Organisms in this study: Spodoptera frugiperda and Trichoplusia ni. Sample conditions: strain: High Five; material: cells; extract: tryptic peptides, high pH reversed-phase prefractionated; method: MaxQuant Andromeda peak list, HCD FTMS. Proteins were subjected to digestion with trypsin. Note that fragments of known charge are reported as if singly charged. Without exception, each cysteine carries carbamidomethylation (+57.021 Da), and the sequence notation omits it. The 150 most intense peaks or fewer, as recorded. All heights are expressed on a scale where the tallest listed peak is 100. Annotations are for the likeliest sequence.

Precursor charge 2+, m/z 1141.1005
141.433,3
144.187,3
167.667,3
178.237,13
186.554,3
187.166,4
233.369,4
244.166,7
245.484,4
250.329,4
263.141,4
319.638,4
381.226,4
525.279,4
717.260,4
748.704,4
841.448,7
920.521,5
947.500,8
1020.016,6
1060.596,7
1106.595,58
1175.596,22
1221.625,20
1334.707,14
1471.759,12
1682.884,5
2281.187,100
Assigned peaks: 244.166 -> y2, 381.226 -> y3, 525.279 -> y5, 1106.595 -> y11, 1221.625 -> y12, 1334.707 -> y13, 1471.759 -> y14, 841.448 -> y16²⁺, 947.500 -> b9, 1060.596 -> b10, 1175.596 -> b11, 2281.187 -> prec
Candidates, best first: {"LSGDLNPLHIDPNVATVSGHPK": "90%"}
PTMs: none; Calculated mass: 2280.1862 Da; Mass error: +0.1 ppm; Backbone bonds with an ion: 8 of 21; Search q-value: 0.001; From protein: Peroxisomal multifunctional enzyme type 2 (LOC113504311, A0A7E5WQC5); Protein positions: 490-511; Measured neutral mass: 2280.186 Da; Order not fixed by the main ion series: L1-N6, P7-L8, P12-V17, S18-G19, P21-K22